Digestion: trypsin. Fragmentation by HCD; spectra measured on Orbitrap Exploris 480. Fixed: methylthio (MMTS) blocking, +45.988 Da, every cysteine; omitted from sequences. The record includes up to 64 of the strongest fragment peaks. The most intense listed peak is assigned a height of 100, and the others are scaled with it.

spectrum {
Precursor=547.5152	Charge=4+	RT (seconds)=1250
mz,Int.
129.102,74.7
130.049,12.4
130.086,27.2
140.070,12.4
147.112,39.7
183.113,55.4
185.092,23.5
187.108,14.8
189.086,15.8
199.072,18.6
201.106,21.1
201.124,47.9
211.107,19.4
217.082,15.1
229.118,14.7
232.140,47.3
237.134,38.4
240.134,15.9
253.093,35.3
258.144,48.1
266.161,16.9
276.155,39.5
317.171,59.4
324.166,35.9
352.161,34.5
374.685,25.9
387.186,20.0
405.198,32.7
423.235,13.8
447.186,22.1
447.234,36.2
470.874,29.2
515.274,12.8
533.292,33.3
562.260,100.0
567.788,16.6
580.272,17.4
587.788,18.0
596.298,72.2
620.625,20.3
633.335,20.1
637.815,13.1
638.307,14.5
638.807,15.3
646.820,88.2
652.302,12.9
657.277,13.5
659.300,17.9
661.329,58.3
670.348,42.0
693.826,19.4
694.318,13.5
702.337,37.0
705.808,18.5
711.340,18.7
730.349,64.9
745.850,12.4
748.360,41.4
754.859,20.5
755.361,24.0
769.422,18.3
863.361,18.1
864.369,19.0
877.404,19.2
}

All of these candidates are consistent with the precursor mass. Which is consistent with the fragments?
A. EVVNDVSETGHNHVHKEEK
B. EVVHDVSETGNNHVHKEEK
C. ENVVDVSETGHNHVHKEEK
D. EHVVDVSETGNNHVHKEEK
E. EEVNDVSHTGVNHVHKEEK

Answer: B (EVVHDVSETGNNHVHKEEK). Match counts for b and y ions: 8 for A, 14 for B, 6 for C, 12 for D and 6 for E.

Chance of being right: 99%
Fragment ions: 129.10 (y1-H2O) | 130.09 (y1-NH3) | 147.11 (y1) | 187.11 (int. VS) | 189.09 (int. SE-CO) | 199.07 (int. SE-H2O) | 201.12 (a2) | 211.11 (b2-H2O) | 217.08 (int. SE) | 229.12 (b2) | 237.13 (int. VH) | 253.09 (int. HD) | 258.14 (y2-H2O) | 266.16 (int. HK) | 276.16 (y2) | 352.16 (int. VHD) | 374.69 (b7-H2O++) | 387.19 (y3-H2O) | 405.20 (y3) | 447.23 (b4-H2O) | 533.29 (y4) | 562.26 (b5-H2O) | 567.79 (y9++) | 580.27 (b5) | 587.79 (y10-NH3++) | 596.30 (y10++) | 620.63 (y16+++) | 637.82 (y11-H2O++) | 638.31 (y11-NH3++) | 638.81 (y11-NH3++ isotope) | 646.82 (y11++) | 661.33 (b6-H2O) | 670.35 (y5) | 702.34 (y12-H2O++) | 711.34 (y12++) | 745.85 (y13-H2O++) | 748.36 (b7-H2O) | 754.86 (y13++) | 755.36 (y13++ isotope) | 769.42 (y6) | 877.40 (b8-H2O)